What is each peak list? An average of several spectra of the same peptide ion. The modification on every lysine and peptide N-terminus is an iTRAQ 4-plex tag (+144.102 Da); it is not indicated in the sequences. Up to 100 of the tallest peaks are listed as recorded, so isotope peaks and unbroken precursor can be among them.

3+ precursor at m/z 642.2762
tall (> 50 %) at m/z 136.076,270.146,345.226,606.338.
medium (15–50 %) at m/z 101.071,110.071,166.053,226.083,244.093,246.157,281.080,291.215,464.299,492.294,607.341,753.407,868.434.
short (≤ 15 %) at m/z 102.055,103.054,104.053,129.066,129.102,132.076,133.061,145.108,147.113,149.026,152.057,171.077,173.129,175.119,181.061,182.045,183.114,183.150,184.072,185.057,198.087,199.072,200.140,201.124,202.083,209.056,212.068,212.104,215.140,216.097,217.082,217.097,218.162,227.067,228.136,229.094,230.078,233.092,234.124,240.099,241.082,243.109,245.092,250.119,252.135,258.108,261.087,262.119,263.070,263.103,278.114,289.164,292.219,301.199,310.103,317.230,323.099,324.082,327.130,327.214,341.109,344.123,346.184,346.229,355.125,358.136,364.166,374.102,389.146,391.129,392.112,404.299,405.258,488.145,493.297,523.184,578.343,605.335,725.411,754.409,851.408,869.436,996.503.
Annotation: {"166.053": "y1+ +M[+15.9949]", "281.080": "y2+ +D", "523.184": "y4+ +NQ", "246.157": "b1+ +T", "345.226": "b2+ +V", "492.294": "b3+ +F", "606.338": "b4+ +N", "753.407": "b5+ +F", "868.434": "b6+ +D", "217.082": "y2-CH4SO+", "263.070": "y2-H2O+", "391.129": "y3-H2O+", "392.112": "y3-NH3+", "327.214": "b2-H2O+", "851.408": "b6-NH3+", "218.162": "a1+", "317.230": "a2+", "464.299": "a3+", "578.343": "a4+", "725.411": "a5+", "216.097": "DQ-CO internal", "234.124": "FN-CO internal", "240.099": "QE-H2O internal", "243.109": "NQ internal", "244.093": "DQ internal", "250.119": "NY-CO internal", "258.108": "QE internal", "262.119": "FN internal", "263.103": "FD internal", "278.114": "NY internal", "358.136": "NQD internal", "101.071": "imm. Q", "102.055": "imm. E", "104.053": "imm. M", "136.076": "imm. Y", "145.108": "cleaved tag", "245.092": "DQ internal iso1", "346.229": "b2+ iso1", "493.297": "b3+ iso1", "607.341": "b4+ iso1", "754.409": "b5+ iso1", "869.436": "b6+ iso1"}
Peptide: TVFNFDQENYNQDM[+15.9949] (0.99)
Explained intensity: 59%
Order taken from the database: Q7-Y10, N11-Q12

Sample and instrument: The sample comes from Plasmodium falciparum. Fragmentation = HCD.